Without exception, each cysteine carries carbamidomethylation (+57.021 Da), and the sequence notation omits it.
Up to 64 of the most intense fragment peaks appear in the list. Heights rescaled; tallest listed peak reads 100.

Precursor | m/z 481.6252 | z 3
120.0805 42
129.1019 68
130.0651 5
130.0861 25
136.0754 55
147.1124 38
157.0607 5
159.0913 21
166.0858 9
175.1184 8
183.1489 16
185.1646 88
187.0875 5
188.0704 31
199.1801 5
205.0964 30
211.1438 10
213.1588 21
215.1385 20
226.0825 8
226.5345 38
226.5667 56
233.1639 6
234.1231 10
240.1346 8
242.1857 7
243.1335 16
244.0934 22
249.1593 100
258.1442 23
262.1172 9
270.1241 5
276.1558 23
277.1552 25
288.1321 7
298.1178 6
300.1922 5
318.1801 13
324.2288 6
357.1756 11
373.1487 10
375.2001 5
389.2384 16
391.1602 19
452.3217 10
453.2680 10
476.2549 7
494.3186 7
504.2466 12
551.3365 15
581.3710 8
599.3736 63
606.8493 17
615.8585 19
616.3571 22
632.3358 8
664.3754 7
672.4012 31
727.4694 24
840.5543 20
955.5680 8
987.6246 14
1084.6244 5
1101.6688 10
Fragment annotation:
- 185.1646: a2
- 129.1019: y1-H2O
- 599.3736: y5
- 120.0805: Imm-F
- 147.1124: y1
- 672.4012: y11 2+
- 130.0861: y1-NH3
- 727.4694: y6
- 276.1558: y2
- 258.1442: y2-H2O
- 244.0934: internal EN
- 616.3571: y10 2+ M+1
- 213.1588: b2
- 840.5543: y7
- 215.1385: internal LE-CO
- 391.1602: internal ENF
- 615.8585: y10 2+
- 606.8493: y10-H2O 2+
- 243.1335: internal LE
- 183.1489: internal PI-CO
- 389.2384: y3
- 551.3365: y9 2+
- 987.6246: y8
- 504.2466: internal LENF
- 357.1756: internal LEN
- 234.1231: internal NF-CO
- 211.1438: internal PI
- 452.3217: internal LKPI
- 373.1487: internal ENF-H2O
- 1101.6688: y9
- 453.2680: internal PIIE
- 262.1172: internal NF
- 581.3710: y5-H2O
- 226.0825: internal EN-H2O
- 242.1857: internal LK
- 494.3186: y8 2+
- 324.2288: internal PII
- 375.2001: internal NFL
- 300.1922: y5 2+
Likeliest peptide: VLENFLKPIIEK
How sure: almost certain, 99%
Modifications: none; Chemical formula: C69H115N15O18; Theoretical neutral mass: 1441.8545 Da; Matched intensity: 63%; Backbone bonds with an ion: 10 of 11; Organism: Fervidobacterium pennivorans; Order not shown by the fragments: P8-I9

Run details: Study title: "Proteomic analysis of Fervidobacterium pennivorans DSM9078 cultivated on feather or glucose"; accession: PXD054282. Species of origin: Fervidobacterium pennivorans DSM 9078. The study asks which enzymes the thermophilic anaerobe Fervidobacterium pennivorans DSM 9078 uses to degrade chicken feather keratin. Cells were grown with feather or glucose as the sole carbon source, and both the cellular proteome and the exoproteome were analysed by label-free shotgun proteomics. The sample: strain: DSM 9078; genome: CP003260. The digesting enzyme was trypsin. MS instrument: Orbitrap Exploris 480.